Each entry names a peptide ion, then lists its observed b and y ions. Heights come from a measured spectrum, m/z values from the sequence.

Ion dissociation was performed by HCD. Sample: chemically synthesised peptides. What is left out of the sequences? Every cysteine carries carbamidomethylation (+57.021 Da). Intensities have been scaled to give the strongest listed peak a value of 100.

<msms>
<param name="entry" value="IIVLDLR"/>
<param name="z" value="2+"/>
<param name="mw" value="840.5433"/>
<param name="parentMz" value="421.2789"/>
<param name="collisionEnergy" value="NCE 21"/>
<mz>175.119 227.175 288.203 308.195 326.244 364.737 403.230 439.328 516.314 554.355 615.382 728.466</mz>
<intensity>0.7 38.6 14.8 2.7 5.3 1.7 5.3 0.4 16.7 0.6 100.0 9.0</intensity>
<annotation>"y1" "b2" "y2" "y5^2" "b3" "y6^2" "y3" "b4" "y4" "b5" "y5" "y6"</annotation>
</msms>

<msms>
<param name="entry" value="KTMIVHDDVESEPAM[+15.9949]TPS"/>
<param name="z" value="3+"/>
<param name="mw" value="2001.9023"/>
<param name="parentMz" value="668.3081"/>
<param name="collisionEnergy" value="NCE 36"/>
<mz>106.050 181.099 203.103 230.150 304.150 355.705 361.190 413.218 451.186 470.731 474.274 520.266 573.343 584.787 628.303 692.824 710.402 741.351 776.869 825.429 940.456 1039.524 1168.567 1255.599 1384.641</mz>
<intensity>2.9 2.2 100.0 2.0 13.2 0.8 0.5 0.9 0.5 8.1 1.6 4.0 3.0 4.5 5.7 9.3 2.1 3.4 3.1 1.6 2.3 2.2 2.6 0.7 1.2</intensity>
<annotation>"y1" "b3^2" "y2" "b2" "y3" "b6^2" "b3" "b7^2" "y4" "b8^2" "b4" "b9^2" "b5" "b10^2" "b11^2" "b12^2" "b6" "b13^2" "b14^2" "b7" "b8" "b9" "b10" "b11" "b12"</annotation>
</msms>

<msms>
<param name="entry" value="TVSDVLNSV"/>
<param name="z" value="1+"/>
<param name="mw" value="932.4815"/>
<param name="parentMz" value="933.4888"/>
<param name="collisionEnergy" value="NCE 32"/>
<mz>118.086 201.123 205.118 288.155 319.161 403.182 432.245 502.251 531.314 615.335 729.378 816.410</mz>
<intensity>0.7 50.6 7.5 8.3 11.0 100.0 6.4 45.2 1.9 13.3 3.5 6.5</intensity>
<annotation>"y1" "b2" "y2" "b3" "y3" "b4" "y4" "b5" "y5" "b6" "b7" "b8"</annotation>
</msms>

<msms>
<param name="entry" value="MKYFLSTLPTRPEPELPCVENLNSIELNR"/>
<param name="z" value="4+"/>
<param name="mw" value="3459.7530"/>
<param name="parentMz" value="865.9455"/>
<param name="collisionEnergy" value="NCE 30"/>
<mz>175.119 212.107 260.143 266.148 289.162 402.246 423.206 531.289 570.274 644.373 683.359 731.405 770.391 779.388 782.913 845.448 871.438 895.961 952.503 958.532 984.522 1001.029 1072.575 1081.045 1081.575 1110.578 1130.579 1195.100 1201.617 1239.126 1252.122 1300.686 1557.769 1564.819 1903.999</mz>
<intensity>16.2 3.3 19.0 8.6 13.0 28.1 16.3 48.6 7.7 29.5 12.5 55.0 7.5 9.6 5.4 100.0 10.0 32.8 53.8 22.3 15.1 2.5 35.9 14.4 25.6 4.9 10.4 7.8 23.4 2.6 4.1 7.4 2.5 3.2 3.4</intensity>
<annotation>"y1" "b3^2" "b2" "y4^2" "y2" "y3" "b3" "y4" "b4" "y5" "b5" "y6" "b6" "y13^2" "b13^2" "y7" "b7" "b15^2" "b16^2" "y8" "b8" "b17^2" "y9" "b18^2" "b9" "y28^3" "b19^2" "b20^2" "y10" "y21^2" "b21^2" "y11" "y13" "b13" "b16"</annotation>
</msms>

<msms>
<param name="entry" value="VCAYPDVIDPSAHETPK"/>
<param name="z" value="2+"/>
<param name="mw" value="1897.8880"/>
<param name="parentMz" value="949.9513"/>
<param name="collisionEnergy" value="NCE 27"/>
<mz>147.113 244.166 260.106 331.143 345.213 474.256 494.207 591.260 597.312 611.315 654.825 682.352 703.352 706.286 769.384 784.883 805.355 820.402 828.372 866.437 900.417 918.439 981.464 1033.466 1094.548 1193.616 1288.588 1308.643 1405.696 1425.647 1554.689 1568.759 1639.796 1655.737</mz>
<intensity>0.4 8.2 29.8 100.0 3.8 1.7 24.0 1.4 1.8 5.6 0.4 1.6 37.2 3.1 1.1 18.4 7.1 6.3 0.4 57.8 4.5 3.6 20.3 4.8 19.0 7.6 0.8 5.1 99.5 0.7 2.0 5.3 6.4 2.7</intensity>
<annotation>"y1" "y2" "b2" "b3" "y3" "y4" "b4" "b5" "y11^2" "y5" "y12^2" "y6" "y13^2" "b6" "y7" "y14^2" "b7" "y15^2" "b15^2" "y8" "y16^2" "b8" "y9" "b9" "y10" "y11" "b12" "y12" "y13" "b13" "b14" "y14" "y15" "b15"</annotation>
</msms>

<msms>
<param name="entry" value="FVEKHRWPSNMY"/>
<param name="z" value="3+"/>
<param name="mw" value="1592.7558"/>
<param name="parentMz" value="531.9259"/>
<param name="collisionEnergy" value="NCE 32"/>
<mz>182.081 247.144 313.122 376.187 399.224 492.264 540.791 584.307 609.795 641.328 674.317 706.848 723.851 797.442 983.521 1090.489 1281.649</mz>
<intensity>38.1 12.4 4.7 2.9 1.9 3.9 2.8 9.5 2.5 100.0 3.7 18.4 2.5 3.9 3.8 2.1 1.2</intensity>
<annotation>"y1" "b2" "y2" "b3" "b6^2" "b7^2" "b8^2" "b9^2" "y9^2" "b10^2" "y10^2" "b11^2" "y11^2" "b6" "b7" "y8" "b10"</annotation>
</msms>

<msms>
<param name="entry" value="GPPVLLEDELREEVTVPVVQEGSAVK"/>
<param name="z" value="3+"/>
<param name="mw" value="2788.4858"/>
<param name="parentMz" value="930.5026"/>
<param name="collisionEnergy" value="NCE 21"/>
<mz>147.113 155.081 252.134 351.203 404.250 461.272 464.287 507.285 556.819 577.371 590.314 607.343 610.338 656.877 674.859 706.413 718.373 739.380 788.914 817.441 821.440 839.438 863.970 888.973 916.510 920.512 937.499 950.483 985.034 1013.563 1036.567 1042.547 1063.567 1107.068 1112.631 1163.610 1165.118 1213.679 1219.668 1220.152 1269.687 1312.747 1318.213 1477.753 1576.822 1677.869 1776.938</mz>
<intensity>1.8 2.7 1.4 3.6 0.5 0.7 6.0 31.9 3.8 4.5 1.1 1.0 1.6 0.6 1.6 1.8 2.8 14.3 21.2 5.3 2.0 26.6 1.9 22.2 2.1 1.4 0.8 0.7 1.0 100.0 0.8 2.0 1.4 4.7 4.3 6.1 0.9 7.8 1.2 3.3 0.8 1.7 6.0 1.3 1.3 0.7 4.0</intensity>
<annotation>"y1" "b2" "b3" "b4" "y4" "y5" "b5" "y10^2" "y11^2" "b6" "y6" "y12^2" "b11^2" "y13^2" "b12^2" "b7" "y7" "b13^2" "b14^2" "y8" "b8" "b15^2" "y16^2" "b16^2" "y9" "y17^2" "b17^2" "b9" "y18^2" "y10" "b19^2" "y19^2" "b10" "y20^2" "y11" "y21^2" "b21^2" "y12" "b11" "y22^2" "y23^2" "y13" "y24^2" "b13" "b14" "b15" "b16"</annotation>
</msms>

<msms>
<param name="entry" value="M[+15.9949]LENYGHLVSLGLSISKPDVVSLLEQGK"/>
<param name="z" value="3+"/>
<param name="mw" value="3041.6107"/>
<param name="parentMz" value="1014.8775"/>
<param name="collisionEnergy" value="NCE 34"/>
<mz>147.113 204.134 261.127 332.193 390.169 461.235 574.320 580.774 665.827 687.404 774.436 873.504 972.572 974.440 1073.508 1184.652 1330.646 1399.779 1443.730</mz>
<intensity>22.4 49.2 48.2 41.0 30.2 35.6 27.1 11.1 10.2 17.1 43.4 18.8 14.8 20.0 29.3 100.0 13.2 17.0 11.5</intensity>
<annotation>"y1" "y2" "b2" "y3" "b3" "y4" "y5" "b10^2" "b12^2" "y6" "y7" "y8" "y9" "b8" "b9" "y11" "b12" "y13" "b13"</annotation>
</msms>

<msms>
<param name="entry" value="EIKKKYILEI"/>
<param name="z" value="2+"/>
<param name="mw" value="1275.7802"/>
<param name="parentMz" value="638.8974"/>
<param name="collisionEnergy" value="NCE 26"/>
<mz>132.102 243.134 261.145 374.229 508.829 517.834 573.350 574.376 903.566 906.566 1016.650 1034.661</mz>
<intensity>10.7 90.9 14.6 16.9 50.3 35.6 100.0 32.0 31.4 14.7 47.8 27.3</intensity>
<annotation>"y1" "b2" "y2" "y3" "b8^2" "y8^2" "b9^2" "y9^2" "b7" "y7" "b8" "y8"</annotation>
</msms>

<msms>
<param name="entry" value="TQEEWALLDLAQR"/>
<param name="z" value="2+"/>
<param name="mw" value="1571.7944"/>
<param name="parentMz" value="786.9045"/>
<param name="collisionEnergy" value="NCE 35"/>
<mz>175.119 230.114 303.178 359.156 374.215 487.299 488.199 602.326 715.410 828.494 899.531 971.483 1085.610 1214.653 1343.695</mz>
<intensity>100.0 88.7 8.9 41.0 16.9 60.1 24.7 38.0 56.7 60.2 74.7 10.0 67.1 26.1 47.4</intensity>
<annotation>"y1" "b2" "y2" "b3" "y3" "y4" "b4" "y5" "y6" "y7" "y8" "b8" "y9" "y10" "y11"</annotation>
</msms>

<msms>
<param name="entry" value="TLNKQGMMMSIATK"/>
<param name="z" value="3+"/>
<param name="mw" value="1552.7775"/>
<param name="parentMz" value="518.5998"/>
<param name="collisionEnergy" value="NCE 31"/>
<mz>147.113 215.139 248.160 319.198 325.681 387.202 391.201 432.282 519.314 585.336 613.309 618.301 642.357 650.354 653.819 670.330 726.872 773.397 781.395 904.438 912.435 969.457 1097.515</mz>
<intensity>26.4 41.3 39.1 42.4 2.1 1.7 1.9 17.2 88.6 2.1 23.4 16.0 23.6 100.0 5.1 53.9 8.6 29.0 63.6 12.3 7.0 49.5 30.1</intensity>
<annotation>"y1" "b2" "y2" "y3" "y6^2" "b7^2" "y7^2" "y4" "y5" "b5" "y11^2" "b11^2" "b6" "y6" "b12^2" "y12^2" "y13^2" "b7" "y7" "b8" "y8" "y9" "y10"</annotation>
</msms>